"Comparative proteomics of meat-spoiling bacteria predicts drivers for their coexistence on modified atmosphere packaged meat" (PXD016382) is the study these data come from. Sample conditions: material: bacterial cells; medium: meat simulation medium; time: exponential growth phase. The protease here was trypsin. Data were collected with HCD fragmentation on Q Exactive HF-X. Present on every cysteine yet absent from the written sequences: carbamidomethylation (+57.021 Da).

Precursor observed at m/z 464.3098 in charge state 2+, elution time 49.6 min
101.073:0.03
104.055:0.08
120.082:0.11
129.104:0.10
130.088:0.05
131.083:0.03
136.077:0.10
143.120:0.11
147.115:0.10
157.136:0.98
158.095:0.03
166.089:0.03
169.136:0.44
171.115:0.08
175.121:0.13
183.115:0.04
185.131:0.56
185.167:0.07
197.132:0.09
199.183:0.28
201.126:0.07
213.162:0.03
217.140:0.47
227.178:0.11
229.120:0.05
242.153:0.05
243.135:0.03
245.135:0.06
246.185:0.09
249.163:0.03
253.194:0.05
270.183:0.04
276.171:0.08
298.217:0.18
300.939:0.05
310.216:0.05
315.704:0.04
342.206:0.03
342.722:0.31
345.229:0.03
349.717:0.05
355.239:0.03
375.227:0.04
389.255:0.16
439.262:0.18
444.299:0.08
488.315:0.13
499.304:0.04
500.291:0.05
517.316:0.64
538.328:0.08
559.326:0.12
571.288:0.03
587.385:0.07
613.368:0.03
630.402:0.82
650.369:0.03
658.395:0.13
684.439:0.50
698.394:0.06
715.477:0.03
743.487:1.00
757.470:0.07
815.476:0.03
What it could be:
1) AIIIQLTR | confident, 99%
Chemical formula: C42H78N12O11
Backbone bonds with an ion: 6 of 7
Protein: Polyprenyl synthetase family protein (RAK27_12680, A0AAW9K442)
Measured neutral mass: 926.605 Da
Annotation: 101.07 (Imm-Q), 157.14 (a2), 158.10 (y1-NH3), 175.12 (y1), 185.13 (b2), 199.18 (II-CO internal), 227.18 (II internal), 242.15 (IQ internal), 276.17 (y2), 298.22 (b3), 315.70 (y5 2+), 355.24 (IIQ internal), 389.26 (y3), 499.30 (y4-H2O), 500.29 (y4-NH3), 517.32 (y4), 630.40 (y5), 743.49 (y6)